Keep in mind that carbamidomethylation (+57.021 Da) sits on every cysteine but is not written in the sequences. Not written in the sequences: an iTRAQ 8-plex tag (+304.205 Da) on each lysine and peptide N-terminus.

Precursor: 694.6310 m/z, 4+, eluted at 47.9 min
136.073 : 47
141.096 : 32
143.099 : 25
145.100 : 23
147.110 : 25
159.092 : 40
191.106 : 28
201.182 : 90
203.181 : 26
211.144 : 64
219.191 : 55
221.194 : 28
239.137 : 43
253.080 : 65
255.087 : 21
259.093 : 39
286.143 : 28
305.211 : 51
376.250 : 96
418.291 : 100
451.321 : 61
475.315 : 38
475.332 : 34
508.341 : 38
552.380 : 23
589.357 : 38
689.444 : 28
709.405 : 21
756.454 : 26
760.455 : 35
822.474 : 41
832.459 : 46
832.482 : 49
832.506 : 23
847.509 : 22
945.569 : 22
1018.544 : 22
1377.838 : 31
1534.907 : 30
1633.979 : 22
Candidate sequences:
1) AVNQTEAVDVAEEILEAHTK (high)
Theoretical neutral mass: 2774.4912 Da; Precursor mass error: +1.3 ppm; Explained intensity: 22%; Bonds covered: 6 of 19; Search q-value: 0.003
Fragment ions:
305.211  intact tag
376.250  b1
451.321  y1
475.315  b2
589.357  b3
760.455  y4
1018.544  b7

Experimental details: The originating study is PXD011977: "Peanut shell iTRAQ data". The sample derives from Arachis hypogaea. Sample details: run type: fraction series; material: shell; extract: high-pH reversed-phase peptide fraction; itraq channels: mixed treatment conditions. Protease used: trypsin. Acquisition was done on TripleTOF 5600.